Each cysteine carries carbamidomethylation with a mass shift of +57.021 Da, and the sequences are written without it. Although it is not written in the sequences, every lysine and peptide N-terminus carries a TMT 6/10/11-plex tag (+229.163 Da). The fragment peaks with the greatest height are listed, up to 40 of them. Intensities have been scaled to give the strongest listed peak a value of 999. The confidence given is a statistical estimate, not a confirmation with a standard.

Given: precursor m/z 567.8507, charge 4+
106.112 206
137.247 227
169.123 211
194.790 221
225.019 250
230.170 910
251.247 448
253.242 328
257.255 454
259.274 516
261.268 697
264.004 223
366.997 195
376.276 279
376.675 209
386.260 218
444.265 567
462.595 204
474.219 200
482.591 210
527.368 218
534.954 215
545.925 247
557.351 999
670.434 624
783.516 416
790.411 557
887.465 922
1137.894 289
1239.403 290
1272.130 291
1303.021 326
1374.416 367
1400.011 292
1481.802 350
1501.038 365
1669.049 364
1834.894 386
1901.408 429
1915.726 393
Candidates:
* DVILLLQKPPDDSK	confident
Elemental formula: C95[13C]12H181N20[15N]3O29
Theoretical neutral mass: 2267.3709 Da
Precursor mass error: +1.2 ppm
Matched intensity: 35%
Backbone bonds with an ion: 7 of 13
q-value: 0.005
Protein: Sperm-associated antigen 17 (MGAL_10B059837, A0A8B6EU46)
Organism: Mytilus galloprovincialis
Measured neutral mass: 2267.374 Da
Stretches of unproven order: D1-V2, L6-K8, P10-S13
Peak assignments:
b3	557.351
y6	887.465
cleaved tag	230.170
b4	670.434
b2	444.265
y5	790.411
b5	783.516
y1	376.276

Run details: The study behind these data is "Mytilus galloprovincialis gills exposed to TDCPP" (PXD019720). The material is from Mytilus galloprovincialis. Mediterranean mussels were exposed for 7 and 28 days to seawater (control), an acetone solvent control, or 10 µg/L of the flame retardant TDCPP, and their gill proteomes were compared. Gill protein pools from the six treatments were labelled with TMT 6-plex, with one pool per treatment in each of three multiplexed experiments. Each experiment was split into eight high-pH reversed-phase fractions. Conditions of this sample: run type: fraction series; material: gills; mixed conditions: control, solvent control (acetone) and TDCPP 10 µg/L at 7 and 28 days; extract: high pH reversed-phase peptide fraction; fraction: fraction 6. Enzymatic digestion was performed using trypsin. Run on LTQ Orbitrap Elite.